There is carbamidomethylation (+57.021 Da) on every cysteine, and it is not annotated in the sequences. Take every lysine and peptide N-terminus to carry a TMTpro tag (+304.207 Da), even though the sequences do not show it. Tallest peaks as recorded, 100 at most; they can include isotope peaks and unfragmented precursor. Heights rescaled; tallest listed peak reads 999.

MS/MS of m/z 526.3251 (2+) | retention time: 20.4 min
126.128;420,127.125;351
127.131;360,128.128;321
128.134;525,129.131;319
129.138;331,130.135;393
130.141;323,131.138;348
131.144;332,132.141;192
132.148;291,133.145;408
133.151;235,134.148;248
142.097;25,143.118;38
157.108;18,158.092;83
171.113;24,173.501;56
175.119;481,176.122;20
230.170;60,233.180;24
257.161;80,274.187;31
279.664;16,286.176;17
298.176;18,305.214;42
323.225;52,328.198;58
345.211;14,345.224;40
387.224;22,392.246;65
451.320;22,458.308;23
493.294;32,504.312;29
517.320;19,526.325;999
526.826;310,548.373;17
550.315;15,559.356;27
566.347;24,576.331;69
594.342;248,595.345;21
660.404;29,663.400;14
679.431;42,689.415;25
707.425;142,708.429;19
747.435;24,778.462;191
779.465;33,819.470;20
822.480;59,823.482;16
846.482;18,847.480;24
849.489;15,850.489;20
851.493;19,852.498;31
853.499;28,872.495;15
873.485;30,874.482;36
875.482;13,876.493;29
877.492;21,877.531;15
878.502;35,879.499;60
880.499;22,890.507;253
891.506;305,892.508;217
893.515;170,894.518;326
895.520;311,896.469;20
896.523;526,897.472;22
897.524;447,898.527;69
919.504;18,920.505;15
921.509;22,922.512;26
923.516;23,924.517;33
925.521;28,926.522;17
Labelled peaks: 175.12 is y1 +R; 274.19 is y2 +V; 345.22 is y3 +A; 458.31 is y4 +I; 559.36 is y5 +T; 660.40 is y6 +T; 392.25 is b1 +S; 493.29 is b2 +T; 594.34 is b3 +T; 707.43 is b4 +I; 778.46 is b5 +A; 877.53 is b6 +V; 157.11 is y1-H2O; 158.09 is y1-NH3; 257.16 is y2-NH3; 328.20 is y3-NH3; 576.33 is b3-H2O; 689.42 is b4-H2O; 566.35 is a3; 679.43 is a4; 517.32 is parent-H2O^2+; 526.33 is parent^2+; 286.18 is int TIA; 387.22 is int TTIA; 305.21 is intact tag; 126.13 is reporter; 127.13 is reporter; 127.13 is reporter; 128.13 is reporter; 128.13 is reporter; 129.13 is reporter; 129.14 is reporter; 130.14 is reporter; 130.14 is reporter; 131.14 is reporter; 131.14 is reporter; 132.14 is reporter; 132.15 is reporter; 133.15 is reporter; 133.15 is reporter; 134.15 is reporter; 176.12 is y1 13C; 526.83 is parent^2+ 13C; 595.35 is b3 13C; 708.43 is b4 13C; 779.47 is b5 13C
Match: STTIAVR (secure)
Modifications: only the fixed ones | Theoretical neutral mass: 1050.6358 Da | Mass error: -0.1 ppm | Backbone bonds with an ion: 6 of 6 | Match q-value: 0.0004 | Neutral mass: 1050.636 Da | Order not fixed by the main ion series: none

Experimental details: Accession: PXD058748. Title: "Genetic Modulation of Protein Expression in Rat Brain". Taxon: Rattus norvegicus. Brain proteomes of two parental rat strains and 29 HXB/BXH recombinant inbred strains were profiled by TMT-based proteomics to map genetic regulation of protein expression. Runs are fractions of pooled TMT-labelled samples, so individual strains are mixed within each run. Conditions of this sample: material: whole brain. For digestion, trypsin was used. Instrument: Orbitrap Fusion (fragmentation by HCD).